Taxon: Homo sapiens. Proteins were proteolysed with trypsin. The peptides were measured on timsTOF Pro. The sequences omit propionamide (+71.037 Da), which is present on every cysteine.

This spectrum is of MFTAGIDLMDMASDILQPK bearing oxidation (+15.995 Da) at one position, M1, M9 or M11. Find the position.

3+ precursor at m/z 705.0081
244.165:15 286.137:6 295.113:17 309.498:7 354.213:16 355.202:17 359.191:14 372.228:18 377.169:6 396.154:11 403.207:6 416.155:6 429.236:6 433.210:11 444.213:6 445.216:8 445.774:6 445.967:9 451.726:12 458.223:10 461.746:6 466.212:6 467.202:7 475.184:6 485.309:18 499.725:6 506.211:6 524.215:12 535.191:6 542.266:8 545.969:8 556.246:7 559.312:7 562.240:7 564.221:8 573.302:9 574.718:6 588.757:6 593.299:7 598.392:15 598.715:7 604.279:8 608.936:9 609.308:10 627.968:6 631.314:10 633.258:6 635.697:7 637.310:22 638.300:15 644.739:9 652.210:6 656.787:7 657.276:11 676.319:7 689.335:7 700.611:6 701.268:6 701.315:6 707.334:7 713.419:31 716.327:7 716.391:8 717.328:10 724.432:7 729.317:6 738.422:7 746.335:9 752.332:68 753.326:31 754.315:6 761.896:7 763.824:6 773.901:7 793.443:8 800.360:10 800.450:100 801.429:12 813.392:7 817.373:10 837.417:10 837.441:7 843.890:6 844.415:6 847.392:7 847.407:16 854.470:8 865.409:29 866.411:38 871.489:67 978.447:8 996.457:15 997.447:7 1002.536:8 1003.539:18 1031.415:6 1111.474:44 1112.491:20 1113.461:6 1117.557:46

Supporting ion data: b6 at 637.310, b7 at 752.332 and b8 at 865.409. Fit: M1, not M9. It is M1, and not M11, that fits b7 at 752.332, b10 at 1111.474 and y10 at 1117.557. It is on M1, making the peptide M[Oxidation]FTAGIDLMDMASDILQPK.

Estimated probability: 99%
Fragment assignments: 800.450 [y7] | 752.332 [b7] | 871.489 [y8] | 1117.557 [y10] | 1111.474 [b10] | 713.419 [y6] | 865.409 [b8] | 637.310 [b6] | 372.228 [y3] | 485.309 [y4] | 355.202 [y3-NH3] | 295.113 [b2] | 847.407 [b8-H2O] | 354.213 [y3-H2O] | 996.457 [b9] | 244.165 [y2] | 598.392 [y5] | 524.215 [b5] | 396.154 [b3] | 837.417 [a8] | 609.308 [a6] | 573.302 [b6-CH4SO] | 978.447 [b9-H2O] | 854.470 [y8-NH3] | 1002.536 [y9] | 467.202 [b4] | 506.211 [b5-H2O] | 429.236 [internal SDIL] | 475.184 [internal DLMD]